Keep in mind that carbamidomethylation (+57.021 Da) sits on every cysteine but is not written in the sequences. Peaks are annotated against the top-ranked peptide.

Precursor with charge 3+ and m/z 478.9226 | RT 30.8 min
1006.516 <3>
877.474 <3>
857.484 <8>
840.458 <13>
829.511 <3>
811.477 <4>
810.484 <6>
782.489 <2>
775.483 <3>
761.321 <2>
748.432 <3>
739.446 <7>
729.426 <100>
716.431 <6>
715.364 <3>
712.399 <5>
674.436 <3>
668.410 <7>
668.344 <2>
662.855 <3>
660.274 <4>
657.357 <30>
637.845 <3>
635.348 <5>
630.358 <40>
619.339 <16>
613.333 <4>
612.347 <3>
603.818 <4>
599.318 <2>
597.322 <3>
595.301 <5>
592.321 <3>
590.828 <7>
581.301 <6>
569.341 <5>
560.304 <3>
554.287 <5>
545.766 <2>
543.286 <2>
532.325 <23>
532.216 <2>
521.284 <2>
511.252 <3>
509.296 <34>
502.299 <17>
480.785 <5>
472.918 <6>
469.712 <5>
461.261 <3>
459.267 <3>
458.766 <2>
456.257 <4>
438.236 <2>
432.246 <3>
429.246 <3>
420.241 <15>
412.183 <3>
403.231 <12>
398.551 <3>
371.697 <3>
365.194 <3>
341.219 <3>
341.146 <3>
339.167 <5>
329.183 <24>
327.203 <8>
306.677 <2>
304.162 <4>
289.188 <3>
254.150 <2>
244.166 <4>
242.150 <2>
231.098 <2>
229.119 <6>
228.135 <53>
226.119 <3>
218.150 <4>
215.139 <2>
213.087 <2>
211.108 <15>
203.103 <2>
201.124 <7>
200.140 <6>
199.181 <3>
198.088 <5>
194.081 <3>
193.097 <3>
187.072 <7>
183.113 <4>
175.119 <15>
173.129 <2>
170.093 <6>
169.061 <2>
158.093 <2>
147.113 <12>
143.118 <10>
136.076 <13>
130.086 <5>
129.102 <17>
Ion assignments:
- y1-NH3, 158.093
- y1, 175.119
- a2, 201.124
- b2-H2O, 211.108
- b2, 229.119
- precursor-H2O 3+, 472.918
- y10 2+, 554.287
- y11 2+, 603.818
- y6, 635.348
- y12 2+, 668.344
- y7, 748.432
- y8, 877.474
- y9, 1006.516
Top candidate: VEVTEELSTSGKR [0.90]
Modifications: none; Molecular formula: C59H103N17O24; Calculated monoisotopic mass: 1433.7362 Da; Intensity explained: 10%; Cleavages seen: 8 of 12; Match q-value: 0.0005; Order not fixed by the main ion series: S8-K12
Looks chimeric with: VQVQVVER/2 at m/z 478.78, with b2 228.135, y2 304.162, b3 327.203, y3 403.231, y4 502.299, y5 630.358, y6 729.426, y7 857.484

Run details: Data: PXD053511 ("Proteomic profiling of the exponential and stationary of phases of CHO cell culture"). In terms of species, the sample is from Cricetulus griseus. Conditions of this sample: strain: CHO-K1GS (non-antibody producing); material: cell pellet; medium: CD FortiCHO with 4 mM L-glutamine; treatment: cycloheximide before harvest; dose: 100 µg/ml for 5 min; time: 96 h (exponential phase). Protease: trypsin. MS/MS on Orbitrap Eclipse, fragmentation by HCD.